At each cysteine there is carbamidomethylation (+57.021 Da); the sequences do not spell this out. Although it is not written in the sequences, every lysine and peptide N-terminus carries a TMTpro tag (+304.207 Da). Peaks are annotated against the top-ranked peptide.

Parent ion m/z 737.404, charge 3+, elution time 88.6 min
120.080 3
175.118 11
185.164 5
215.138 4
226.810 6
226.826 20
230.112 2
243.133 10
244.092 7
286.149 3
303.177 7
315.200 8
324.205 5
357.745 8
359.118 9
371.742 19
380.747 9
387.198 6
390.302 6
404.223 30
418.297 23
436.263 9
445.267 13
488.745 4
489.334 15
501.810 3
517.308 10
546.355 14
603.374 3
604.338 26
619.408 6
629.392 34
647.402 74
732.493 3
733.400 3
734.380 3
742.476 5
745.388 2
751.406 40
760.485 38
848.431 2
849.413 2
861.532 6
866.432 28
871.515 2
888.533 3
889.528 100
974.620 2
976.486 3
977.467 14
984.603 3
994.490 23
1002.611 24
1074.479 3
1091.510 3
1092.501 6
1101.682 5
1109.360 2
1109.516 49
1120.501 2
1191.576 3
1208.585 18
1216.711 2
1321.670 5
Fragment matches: 120.080 [imm. F]; 175.118 [y1]; 215.138 [internal TL]; 230.112 [internal TQ]; 243.133 [internal LE]; 244.092 [internal DQ]; 286.149 [y2-NH3]; 303.177 [y2]; 359.118 [internal DQD]; 387.198 [y3-NH3]; 390.302 [a1]; 404.223 [y3]; 418.297 [b1]; 488.745 [y8-H2O^2]; 489.334 [b2]; 517.308 [y4]; 546.355 [b3]; 604.338 [y5]; 619.408 [a4]; 629.392 [b4-H2O]; 647.402 [b4]; 732.493 [a5]; 733.400 [y6-H2O]; 734.380 [y6-NH3]; 742.476 [b5-H2O]; 751.406 [y6]; 760.485 [b5]; 849.413 [y7-NH3]; 861.532 [a6]; 866.432 [y7]; 871.515 [b6-H2O]; 889.528 [b6]; 974.620 [a7]; 976.486 [y8-H2O]; 977.467 [y8-NH3]; 984.603 [b7-H2O]; 994.490 [y8]; 1002.611 [b7]; 1091.510 [y9-H2O]; 1092.501 [y9-NH3]; 1101.682 [b8]; 1109.516 [y9]; 1208.585 [y10]; 1216.711 [b9]; 1321.670 [y11]
Peptide call: IAGTLELVDQDFSITQR
Estimated probability: 99%
Chemical formula: C91[13C]7H161N23[15N]2O32
Calculated mass: 2209.1915 Da
Intensity explained: 85%
Protein match: D-amino acid dehydrogenase (dadA, Q6MQY0)

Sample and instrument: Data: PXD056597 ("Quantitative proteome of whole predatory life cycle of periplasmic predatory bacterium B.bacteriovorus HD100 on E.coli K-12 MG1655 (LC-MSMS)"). The sample was taken from Bdellovibrio bacteriovorus HD100. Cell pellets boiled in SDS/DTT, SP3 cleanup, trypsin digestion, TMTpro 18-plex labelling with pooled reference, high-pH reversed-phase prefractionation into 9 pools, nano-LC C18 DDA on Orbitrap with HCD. Conditions of this sample: strain: HD100 and K-12 MG1655; material: cell pellet; genotype: wild type; medium: Ca/HEPES buffer. Proteins were subjected to digestion with trypsin. Spectra were acquired on Orbitrap Fusion Lumos.